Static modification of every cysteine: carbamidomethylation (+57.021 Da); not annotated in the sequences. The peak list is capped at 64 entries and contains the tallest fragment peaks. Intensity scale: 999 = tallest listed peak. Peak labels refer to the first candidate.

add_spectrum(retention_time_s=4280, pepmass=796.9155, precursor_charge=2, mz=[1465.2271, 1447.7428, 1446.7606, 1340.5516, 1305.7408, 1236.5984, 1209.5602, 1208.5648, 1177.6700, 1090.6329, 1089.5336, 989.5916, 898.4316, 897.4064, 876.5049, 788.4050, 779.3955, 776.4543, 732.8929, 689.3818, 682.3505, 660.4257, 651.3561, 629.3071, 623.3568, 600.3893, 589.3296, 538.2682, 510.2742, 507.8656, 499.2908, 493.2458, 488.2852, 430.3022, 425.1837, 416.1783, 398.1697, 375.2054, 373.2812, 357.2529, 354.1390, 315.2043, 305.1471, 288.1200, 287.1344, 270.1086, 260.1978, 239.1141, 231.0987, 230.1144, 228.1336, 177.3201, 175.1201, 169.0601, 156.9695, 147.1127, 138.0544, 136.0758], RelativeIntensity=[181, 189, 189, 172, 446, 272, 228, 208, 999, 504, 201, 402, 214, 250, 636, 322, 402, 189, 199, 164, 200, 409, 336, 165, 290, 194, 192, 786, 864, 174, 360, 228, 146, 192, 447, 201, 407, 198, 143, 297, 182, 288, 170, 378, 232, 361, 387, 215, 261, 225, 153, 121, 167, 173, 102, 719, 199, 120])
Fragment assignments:
| m/z | ion |
|---|---|
| 147.1127 | y1 |
| 260.1978 | y2 |
| 357.2529 | y3 |
| 660.4257 | y5 |
| 876.5049 | y7 |
| 989.5916 | y8 |
| 1090.6329 | y9 |
| 1177.6700 | y10 |
| 589.3296 | y10^2+ |
| 1305.7408 | y11 |
| 288.1200 | b3 |
| 416.1783 | b4 |
| 1089.5336 | b10 |
| 1236.5984 | b11 |
| 1446.7606 | y13-NH3 |
| 169.0601 | b2-H2O |
| 270.1086 | b3-H2O |
| 398.1697 | b4-H2O |
| 788.4050 | prec-NH3^2+ |
| 230.1144 | internal TQ |
Likeliest peptide: (+42.01)-SGTQSTITDRFPLK, very high
Molecular formula: C69H113N19O24
Explained intensity: 45%
Cleavages seen: 10 of 13
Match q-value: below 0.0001
Protein's organism: Homo sapiens
Measured neutral mass: 1591.816 Da
Order taken from the database: S1-T3, T8-D9

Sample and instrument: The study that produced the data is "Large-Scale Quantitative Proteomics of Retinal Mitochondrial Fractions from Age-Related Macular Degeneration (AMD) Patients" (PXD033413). The sample derives from Homo sapiens. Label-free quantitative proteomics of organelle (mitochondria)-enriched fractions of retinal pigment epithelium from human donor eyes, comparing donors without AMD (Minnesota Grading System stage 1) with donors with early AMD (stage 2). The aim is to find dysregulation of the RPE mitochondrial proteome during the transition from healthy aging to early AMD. Conditions of this sample: material: retinal pigment epithelium, organelle-enriched fraction; clinical group: early AMD (Minnesota Grading System stage 2). The protein sample was treated with trypsin for digestion. The mass spectrometer was Orbitrap Fusion Lumos.